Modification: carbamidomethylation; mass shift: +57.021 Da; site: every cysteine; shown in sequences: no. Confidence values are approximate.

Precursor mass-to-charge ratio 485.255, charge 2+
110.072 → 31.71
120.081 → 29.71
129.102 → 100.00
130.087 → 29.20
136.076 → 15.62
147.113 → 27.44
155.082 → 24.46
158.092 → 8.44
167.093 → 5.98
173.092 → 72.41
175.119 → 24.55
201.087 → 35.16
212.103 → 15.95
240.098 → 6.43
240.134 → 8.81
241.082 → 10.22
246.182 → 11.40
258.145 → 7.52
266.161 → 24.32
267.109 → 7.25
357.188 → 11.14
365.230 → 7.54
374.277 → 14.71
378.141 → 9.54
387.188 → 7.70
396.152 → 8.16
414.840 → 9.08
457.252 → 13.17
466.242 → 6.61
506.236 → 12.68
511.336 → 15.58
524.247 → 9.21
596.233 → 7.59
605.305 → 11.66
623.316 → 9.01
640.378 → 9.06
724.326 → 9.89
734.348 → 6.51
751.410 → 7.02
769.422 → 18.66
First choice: AEEEHKVK (firm)
Modified residues: none
Formula: C41H68N12O15
Theoretical neutral mass: 968.4927 Da
Cleavages seen: 6 of 7
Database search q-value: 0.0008
Organism: Mus musculus
Measured neutral mass: 968.495 Da
Specificity: one end was not made by the enzyme
Annotated peaks: 110.07 -> Imm-H, 129.10 -> y1-18, 130.09 -> y1-17, 147.11 -> y1, 173.09 -> a2, 201.09 -> b2, 246.18 -> y2, 266.16 -> internal-HK, 267.11 -> internal-EH, 365.23 -> internal-HKV, 374.28 -> y3, 378.14 -> internal-EEH-18, 396.15 -> internal-EEH, 511.34 -> y4, 524.25 -> internal-EEHK, 596.23 -> b5, 640.38 -> y5, 724.33 -> b6, 751.41 -> y6-18, 769.42 -> y6

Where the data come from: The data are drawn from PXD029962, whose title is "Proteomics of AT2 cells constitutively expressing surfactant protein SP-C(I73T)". The origin of the sample is Mus musculus. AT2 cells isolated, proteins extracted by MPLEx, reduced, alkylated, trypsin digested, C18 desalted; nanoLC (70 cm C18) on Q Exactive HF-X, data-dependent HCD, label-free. Conditions of this sample: strain: C57BL/6J; material: isolated lung alveolar type 2 cells; genotype: Sftpc I73T knock-in (I73T/CreERT). Digest: trypsin. Fragment ions were generated by HCD.